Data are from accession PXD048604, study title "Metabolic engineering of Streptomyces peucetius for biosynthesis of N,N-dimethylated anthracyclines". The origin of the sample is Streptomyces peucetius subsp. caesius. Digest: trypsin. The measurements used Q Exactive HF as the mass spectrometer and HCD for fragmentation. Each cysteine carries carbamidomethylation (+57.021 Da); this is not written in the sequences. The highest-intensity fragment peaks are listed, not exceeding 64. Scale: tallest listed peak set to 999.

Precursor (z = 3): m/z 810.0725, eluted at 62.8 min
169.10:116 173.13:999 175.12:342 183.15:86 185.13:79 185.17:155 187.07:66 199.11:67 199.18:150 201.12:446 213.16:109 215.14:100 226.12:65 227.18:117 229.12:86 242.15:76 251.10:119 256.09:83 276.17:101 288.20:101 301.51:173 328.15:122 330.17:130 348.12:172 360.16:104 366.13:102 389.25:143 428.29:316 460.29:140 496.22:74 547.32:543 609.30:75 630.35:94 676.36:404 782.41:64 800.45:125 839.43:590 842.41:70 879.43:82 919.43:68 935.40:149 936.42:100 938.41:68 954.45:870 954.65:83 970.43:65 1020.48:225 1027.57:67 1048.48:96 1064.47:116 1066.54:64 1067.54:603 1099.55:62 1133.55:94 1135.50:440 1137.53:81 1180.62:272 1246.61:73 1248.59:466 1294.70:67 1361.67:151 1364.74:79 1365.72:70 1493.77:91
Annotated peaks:
| m/z | ion |
|---|---|
| 175.12 | y1 |
| 276.17 | y2 |
| 389.25 | y3 |
| 460.29 | y4 |
| 547.32 | y5 |
| 676.36 | y6 |
| 839.43 | y7 |
| 954.45 | y8 |
| 1067.54 | y9 |
| 1180.62 | y10 |
| 1364.74 | y12 |
| 1493.77 | y13 |
| 201.12 | b2 |
| 330.17 | b3 |
| 1064.47 | b9 |
| 1135.50 | b10 |
| 1248.59 | b11 |
| 1361.67 | b12 |
| 1020.48 | b18++ |
| 173.13 | a2 |
| 185.13 | internal AL |
| 199.18 | internal LL-CO |
| 215.14 | internal LT |
| 227.18 | internal LL |
| 229.12 | internal VE |
Proposed sequence: TVEFYASHEALLLDYESALTR (0.99)
Molecular formula: C110H166N26O36
Theoretical neutral mass: 2427.1958 Da